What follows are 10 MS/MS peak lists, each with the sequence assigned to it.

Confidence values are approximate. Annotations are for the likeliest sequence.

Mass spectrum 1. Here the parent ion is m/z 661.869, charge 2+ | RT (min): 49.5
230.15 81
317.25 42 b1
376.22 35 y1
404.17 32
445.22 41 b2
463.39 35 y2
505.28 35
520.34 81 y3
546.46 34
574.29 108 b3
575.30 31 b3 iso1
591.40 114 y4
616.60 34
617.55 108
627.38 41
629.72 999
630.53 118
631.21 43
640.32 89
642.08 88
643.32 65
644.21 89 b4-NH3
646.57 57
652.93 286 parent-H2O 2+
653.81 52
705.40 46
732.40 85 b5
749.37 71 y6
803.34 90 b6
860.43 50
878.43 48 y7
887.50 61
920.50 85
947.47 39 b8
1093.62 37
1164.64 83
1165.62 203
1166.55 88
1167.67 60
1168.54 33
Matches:
* [+229.1629]-SQESAAGSK[+229.1629], 99%
Theoretical neutral mass: 1321.7243 Da
Protein: Pro-neuregulin-1, membrane-bound isoform (NRG1, Q02297)

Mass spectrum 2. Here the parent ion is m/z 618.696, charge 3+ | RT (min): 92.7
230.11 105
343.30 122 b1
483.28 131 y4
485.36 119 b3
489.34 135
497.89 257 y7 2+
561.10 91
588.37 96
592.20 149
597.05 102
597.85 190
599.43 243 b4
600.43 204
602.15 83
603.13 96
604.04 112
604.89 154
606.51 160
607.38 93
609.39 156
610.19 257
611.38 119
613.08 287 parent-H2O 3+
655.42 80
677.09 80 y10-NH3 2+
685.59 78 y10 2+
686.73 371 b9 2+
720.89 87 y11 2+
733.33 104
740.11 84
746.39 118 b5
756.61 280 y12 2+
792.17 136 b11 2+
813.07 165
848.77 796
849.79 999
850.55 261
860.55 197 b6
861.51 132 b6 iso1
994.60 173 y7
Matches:
* [+229.1629]-LAANFNPGK[+229.1629]PNPR, 99%
Theoretical neutral mass: 1853.0677 Da
Protein: Transport and Golgi organization protein 6 homolog (TANGO6, Q9C0B7)

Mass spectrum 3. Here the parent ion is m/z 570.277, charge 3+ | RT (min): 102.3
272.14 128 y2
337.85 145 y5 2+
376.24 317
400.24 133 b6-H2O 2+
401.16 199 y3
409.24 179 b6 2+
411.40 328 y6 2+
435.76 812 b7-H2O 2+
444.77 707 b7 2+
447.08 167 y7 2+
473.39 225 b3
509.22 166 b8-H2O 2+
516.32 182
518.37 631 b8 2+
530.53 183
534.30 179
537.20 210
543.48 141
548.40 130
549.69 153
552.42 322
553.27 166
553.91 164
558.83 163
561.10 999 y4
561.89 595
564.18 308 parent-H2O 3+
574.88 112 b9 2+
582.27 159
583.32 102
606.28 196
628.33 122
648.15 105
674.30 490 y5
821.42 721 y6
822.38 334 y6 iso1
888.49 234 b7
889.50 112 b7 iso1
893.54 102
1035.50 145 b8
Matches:
* [+229.1629]-ADGENTAFLC[+57.0215]EPR, 99%
Theoretical neutral mass: 1707.8089 Da
Protein: Protein TANC1 (TANC1, Q9C0D5)

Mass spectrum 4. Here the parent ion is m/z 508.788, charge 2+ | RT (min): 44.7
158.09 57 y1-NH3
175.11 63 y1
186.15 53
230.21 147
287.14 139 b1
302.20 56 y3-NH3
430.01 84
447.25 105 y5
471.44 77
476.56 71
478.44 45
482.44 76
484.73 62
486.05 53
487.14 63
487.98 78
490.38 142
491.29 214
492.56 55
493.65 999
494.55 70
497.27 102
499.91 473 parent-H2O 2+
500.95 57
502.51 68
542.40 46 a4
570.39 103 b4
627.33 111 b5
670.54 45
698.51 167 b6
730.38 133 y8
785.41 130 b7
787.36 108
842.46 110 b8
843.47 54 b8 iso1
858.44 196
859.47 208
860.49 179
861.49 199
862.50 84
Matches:
* [+229.1629]-GPSVGASGR, 99%
Theoretical neutral mass: 1015.5613 Da
Protein: RNA-binding protein 6 (RBM6, P78332)

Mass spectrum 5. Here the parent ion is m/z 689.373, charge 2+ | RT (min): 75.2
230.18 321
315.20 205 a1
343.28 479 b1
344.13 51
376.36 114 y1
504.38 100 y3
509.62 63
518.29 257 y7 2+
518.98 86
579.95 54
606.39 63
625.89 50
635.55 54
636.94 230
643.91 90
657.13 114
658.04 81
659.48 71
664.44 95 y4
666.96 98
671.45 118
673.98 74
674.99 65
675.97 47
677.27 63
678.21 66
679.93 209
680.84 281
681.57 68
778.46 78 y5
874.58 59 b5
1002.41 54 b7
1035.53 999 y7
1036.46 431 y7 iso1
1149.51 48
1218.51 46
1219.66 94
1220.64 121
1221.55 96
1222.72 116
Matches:
* [+229.1629]-LPC[+57.0215]NC[+57.0215]GAK[+229.1629], 98%
Theoretical neutral mass: 1376.7310 Da

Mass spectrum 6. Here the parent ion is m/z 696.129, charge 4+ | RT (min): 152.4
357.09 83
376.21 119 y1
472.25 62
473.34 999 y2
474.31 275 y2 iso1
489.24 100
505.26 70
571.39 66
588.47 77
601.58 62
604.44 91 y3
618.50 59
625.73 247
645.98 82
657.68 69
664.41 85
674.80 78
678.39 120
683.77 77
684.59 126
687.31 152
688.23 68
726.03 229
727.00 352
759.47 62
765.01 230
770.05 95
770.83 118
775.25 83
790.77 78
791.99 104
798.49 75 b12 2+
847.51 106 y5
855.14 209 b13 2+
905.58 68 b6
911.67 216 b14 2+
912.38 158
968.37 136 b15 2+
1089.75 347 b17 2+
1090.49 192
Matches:
* [+229.1629]-NVLTTFSQEMSQLILNEMPK[+229.1629], 90%
Theoretical neutral mass: 2780.4858 Da
Protein: Probable ATP-dependent RNA helicase DDX60 (DDX60, Q8IY21)

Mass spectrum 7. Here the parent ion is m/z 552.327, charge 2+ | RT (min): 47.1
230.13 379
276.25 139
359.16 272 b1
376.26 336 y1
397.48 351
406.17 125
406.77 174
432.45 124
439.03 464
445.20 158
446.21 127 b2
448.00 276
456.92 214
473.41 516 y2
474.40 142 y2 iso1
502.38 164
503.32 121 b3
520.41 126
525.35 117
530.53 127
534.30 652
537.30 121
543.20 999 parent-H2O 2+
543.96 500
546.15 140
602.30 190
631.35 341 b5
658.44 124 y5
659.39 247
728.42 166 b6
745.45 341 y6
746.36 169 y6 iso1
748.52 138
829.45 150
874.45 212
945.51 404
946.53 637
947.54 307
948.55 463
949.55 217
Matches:
* [+229.1629]-ESGGAPK[+229.1629], 99%
Theoretical neutral mass: 1102.6388 Da
Protein: HAUS augmin-like complex subunit 8 (HAUS8, Q9BT25)

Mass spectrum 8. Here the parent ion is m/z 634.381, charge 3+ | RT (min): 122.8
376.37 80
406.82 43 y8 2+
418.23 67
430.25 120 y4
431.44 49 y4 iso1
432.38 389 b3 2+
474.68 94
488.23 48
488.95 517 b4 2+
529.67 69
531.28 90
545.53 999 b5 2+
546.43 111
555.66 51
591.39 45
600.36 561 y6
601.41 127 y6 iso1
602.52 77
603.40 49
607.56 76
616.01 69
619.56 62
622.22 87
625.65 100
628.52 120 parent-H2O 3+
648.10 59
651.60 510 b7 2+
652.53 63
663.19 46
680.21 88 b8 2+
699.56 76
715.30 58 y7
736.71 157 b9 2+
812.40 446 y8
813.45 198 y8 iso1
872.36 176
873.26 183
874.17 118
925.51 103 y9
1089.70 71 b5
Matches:
* [+229.1629]-K[+229.1629]FEILPDGLPSAR, 99%
Theoretical neutral mass: 1900.1188 Da
Protein: FERM domain-containing protein 6 (FRMD6, Q96NE9)

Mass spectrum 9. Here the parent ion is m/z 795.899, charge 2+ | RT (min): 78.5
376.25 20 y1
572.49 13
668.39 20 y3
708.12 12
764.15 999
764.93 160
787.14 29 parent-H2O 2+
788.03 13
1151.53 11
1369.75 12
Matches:
* [+229.1629]-ETGC[+57.0215]M[+15.9949]VYEK[+229.1629], 90%
Theoretical neutral mass: 1589.7835 Da
Protein: Sodium-coupled neutral amino acid symporter 1 (SLC38A1, Q9H2H9)

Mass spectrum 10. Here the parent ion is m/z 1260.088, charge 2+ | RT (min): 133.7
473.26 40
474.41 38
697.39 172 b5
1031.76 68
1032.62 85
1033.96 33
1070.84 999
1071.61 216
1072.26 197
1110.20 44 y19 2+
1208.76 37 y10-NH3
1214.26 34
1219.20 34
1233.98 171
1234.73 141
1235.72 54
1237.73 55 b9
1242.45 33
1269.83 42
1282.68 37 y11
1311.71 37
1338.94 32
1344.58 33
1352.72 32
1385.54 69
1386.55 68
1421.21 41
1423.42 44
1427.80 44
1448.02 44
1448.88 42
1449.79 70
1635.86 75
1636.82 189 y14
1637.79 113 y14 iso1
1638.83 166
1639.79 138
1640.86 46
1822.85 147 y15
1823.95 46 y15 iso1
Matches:
* [+229.1629]-APSPDWPQEGEVTFENAEMR, 90%
Theoretical neutral mass: 2518.1637 Da
Protein: ATP-binding cassette sub-family C member 5 (ABCC5, O15440)

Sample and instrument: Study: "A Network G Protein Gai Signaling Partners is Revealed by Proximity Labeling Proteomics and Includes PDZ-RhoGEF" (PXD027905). The sample was prepared from Homo sapiens. Protein cleavage by trypsin. Setup: Orbitrap Fusion, CID. Fragment tolerance: 0.5 m/z.